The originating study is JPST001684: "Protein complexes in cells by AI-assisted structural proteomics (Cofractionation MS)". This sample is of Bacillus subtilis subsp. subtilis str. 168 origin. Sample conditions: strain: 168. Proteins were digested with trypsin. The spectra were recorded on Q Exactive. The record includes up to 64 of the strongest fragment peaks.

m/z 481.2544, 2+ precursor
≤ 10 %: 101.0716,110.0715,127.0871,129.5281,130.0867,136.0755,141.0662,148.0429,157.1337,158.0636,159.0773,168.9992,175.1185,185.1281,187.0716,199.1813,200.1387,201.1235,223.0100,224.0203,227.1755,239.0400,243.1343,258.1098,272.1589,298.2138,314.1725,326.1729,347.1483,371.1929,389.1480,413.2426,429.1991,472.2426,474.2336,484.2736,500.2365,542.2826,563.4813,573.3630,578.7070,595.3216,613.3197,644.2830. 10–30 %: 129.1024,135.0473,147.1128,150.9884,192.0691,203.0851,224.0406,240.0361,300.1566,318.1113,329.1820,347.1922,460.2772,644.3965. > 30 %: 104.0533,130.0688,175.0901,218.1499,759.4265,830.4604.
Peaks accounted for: y1+ 147.1128 | y2+ 218.1499 | y3+ 347.1922 | y4+ 460.2772 | y5+ 573.3630 | y6+ 644.3965 | y7+ 759.4265 | y8+ 830.4604 | b2+ 203.0851 | b3+ 318.1113 | b4+ 389.1480 | y1-H2O+ 129.1024 | y1-NH3+ 130.0867 | y2-H2O+ 200.1387 | y2-NH3+ 201.1235 | y3-H2O+ 329.1820 | a2+ 175.0901 | internal AI-CO 157.1337 | internal AD-CO 159.0773 | internal AI 185.1281 | internal AD 187.0716 | internal IL-CO 199.1813 | internal IL 227.1755 | internal LE 243.1343 | internal ADA 258.1098 | internal AIL 298.2138 | internal DAI 300.1566 | internal LEA 314.1725 | internal ADAI 371.1929 | internal DAIL 413.2426 | immonium M 104.0533
Best candidate: MADAILEAK (prob. 99%)
Calculated mass: 960.4950 Da; Share of listed intensity explained: 72%; Cleavages seen: 8 of 8